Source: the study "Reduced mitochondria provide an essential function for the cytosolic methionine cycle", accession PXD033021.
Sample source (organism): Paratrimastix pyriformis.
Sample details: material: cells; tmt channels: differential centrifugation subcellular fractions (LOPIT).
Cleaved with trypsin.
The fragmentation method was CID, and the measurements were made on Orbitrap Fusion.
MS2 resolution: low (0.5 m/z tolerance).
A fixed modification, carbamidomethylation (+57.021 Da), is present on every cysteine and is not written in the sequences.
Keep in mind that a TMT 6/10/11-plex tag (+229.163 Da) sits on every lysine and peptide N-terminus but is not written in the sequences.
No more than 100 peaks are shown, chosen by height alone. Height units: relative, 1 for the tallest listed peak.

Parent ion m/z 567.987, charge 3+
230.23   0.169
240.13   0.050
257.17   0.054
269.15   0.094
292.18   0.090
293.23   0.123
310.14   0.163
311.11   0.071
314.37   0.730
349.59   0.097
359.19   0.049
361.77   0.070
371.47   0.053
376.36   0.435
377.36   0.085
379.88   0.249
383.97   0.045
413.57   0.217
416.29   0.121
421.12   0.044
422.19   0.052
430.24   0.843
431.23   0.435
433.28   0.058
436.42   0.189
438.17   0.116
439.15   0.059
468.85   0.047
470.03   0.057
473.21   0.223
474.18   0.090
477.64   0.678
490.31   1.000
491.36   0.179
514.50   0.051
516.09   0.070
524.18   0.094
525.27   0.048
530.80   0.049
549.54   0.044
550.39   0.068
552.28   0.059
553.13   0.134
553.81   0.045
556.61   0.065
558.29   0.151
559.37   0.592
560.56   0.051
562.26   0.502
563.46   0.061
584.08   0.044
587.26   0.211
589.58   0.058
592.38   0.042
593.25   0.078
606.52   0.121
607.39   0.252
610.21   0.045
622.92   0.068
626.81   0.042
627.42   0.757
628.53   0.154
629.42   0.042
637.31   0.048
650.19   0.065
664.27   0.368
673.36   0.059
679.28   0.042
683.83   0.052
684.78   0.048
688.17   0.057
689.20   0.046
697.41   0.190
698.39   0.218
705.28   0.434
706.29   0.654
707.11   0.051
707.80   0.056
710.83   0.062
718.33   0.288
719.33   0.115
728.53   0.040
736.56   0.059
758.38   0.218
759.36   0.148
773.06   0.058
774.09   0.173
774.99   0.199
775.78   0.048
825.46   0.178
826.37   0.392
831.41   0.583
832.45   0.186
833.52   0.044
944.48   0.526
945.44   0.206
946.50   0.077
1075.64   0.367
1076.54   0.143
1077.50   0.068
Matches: {"DLEMLLMHNK": "very high"}
PTMs: only the fixed ones
Molecular formula: C69[13C]8H130N16[15N]2O20S2
Matched intensity: 54%
Bonds covered: 8 of 9
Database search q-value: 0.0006
Protein: Ribosomal protein L32 (PAPYR_203, A0ABQ8UV44)
Measured neutral mass: 1700.939 Da
Assignments: y1 at 376.36, y2 at 490.31, y3 at 627.42, y3^2+ at 314.37, y4 at 758.38, y4^2+ at 379.88, y5^2+ at 436.42, y7^2+ at 558.29, y8^2+ at 622.92, b3 at 587.26, b4 at 718.33, b5 at 831.41, b5^2+ at 416.29, b6 at 944.48, b7 at 1075.64, b9^2+ at 664.27, y1-17 at 359.19, a2 at 430.24, a3 at 559.37, b6^2+ or y2-17 at 473.21, prec-18^3+ at 562.26, y1 13C at 377.36, y2 13C at 491.36, y3 13C at 628.53, b4 13C at 719.33, b5 13C at 832.45, b6 13C at 945.44, b7 13C at 1076.54